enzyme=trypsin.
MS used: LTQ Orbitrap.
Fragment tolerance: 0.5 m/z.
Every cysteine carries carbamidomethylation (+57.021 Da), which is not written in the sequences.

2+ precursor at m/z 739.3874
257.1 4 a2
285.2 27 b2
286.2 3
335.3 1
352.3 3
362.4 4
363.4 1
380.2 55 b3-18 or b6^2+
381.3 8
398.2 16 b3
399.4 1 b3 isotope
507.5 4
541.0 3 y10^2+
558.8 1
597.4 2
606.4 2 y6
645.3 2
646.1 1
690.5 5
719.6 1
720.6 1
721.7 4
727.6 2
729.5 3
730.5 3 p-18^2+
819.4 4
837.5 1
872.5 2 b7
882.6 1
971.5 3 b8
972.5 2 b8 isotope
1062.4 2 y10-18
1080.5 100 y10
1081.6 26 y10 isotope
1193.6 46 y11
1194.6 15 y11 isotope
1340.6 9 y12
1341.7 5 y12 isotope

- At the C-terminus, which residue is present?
  The residue is lysine (K).

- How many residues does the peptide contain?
  A total of 13 residues.

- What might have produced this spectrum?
  HFIPTYLVSSGEK
Confidence: 99%
Close rivals: none close